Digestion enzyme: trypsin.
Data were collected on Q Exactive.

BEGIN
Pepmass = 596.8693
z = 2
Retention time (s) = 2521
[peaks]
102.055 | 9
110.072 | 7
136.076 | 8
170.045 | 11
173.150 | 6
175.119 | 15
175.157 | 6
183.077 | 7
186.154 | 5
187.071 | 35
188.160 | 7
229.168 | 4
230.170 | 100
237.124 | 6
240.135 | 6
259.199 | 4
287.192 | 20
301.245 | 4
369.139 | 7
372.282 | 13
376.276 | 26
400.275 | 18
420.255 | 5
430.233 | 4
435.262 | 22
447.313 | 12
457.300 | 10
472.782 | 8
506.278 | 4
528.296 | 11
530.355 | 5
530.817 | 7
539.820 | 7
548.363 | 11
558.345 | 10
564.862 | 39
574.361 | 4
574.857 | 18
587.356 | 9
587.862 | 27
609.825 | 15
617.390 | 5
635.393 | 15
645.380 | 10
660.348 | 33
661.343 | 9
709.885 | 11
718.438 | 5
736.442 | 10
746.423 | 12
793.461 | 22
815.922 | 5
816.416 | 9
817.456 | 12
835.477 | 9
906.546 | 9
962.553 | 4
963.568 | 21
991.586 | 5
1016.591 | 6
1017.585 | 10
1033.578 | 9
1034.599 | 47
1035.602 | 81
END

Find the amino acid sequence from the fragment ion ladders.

Neutral precursor mass: 1191.724 Da, from m/z 596.8693 at charge 2+.

y series, read from the C-terminus, starting from water plus a proton (19.018):
y1 376.276: +357.258 = K(+229.16)
y2 447.313: +71.037 = A
y3 548.363: +101.050 = T
y4 635.393: +87.030 = S
y5 736.442: +101.049 = T
y6 793.461: +57.019 = G
y7 906.546: +113.085 = L/I
From the last y ion to the intact peptide (MH+): 286.19 = G with the terminal +229.16

b ladder from the N-terminus, baseline proton = 1.007:
b1 287.192: +286.185 = G with the terminal +229.16
b2 400.275: +113.083 = L/I
b3 457.300: +57.025 = G
b4 558.345: +101.045 = T
b5 645.380: +87.035 = S
b6 746.423: +101.043 = T
b7 817.456: +71.033 = A
Between the last b ion and the whole peptide (MH+ - H2O): 357.26 = K(+229.16)

Peptide matched to the spectrum: (tmt)-GLGTSTAK(tmt), computed mass 1191.723 Da. These steps cannot tell L from I.

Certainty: 0.99
Peaks accounted for: 230.170 = intact tag; 259.199 = a1; 287.192 = b1; 372.282 = a2; 376.276 = y1; 400.275 = b2; 447.313 = y2; 457.300 = b3; 530.355 = y3-H2O; 548.363 = y3; 558.345 = b4; 587.862 = p-H2O 2+; 635.393 = y4; 645.380 = b5; 736.442 = y5; 746.423 = b6; 793.461 = y6; 817.456 = b7; 906.546 = y7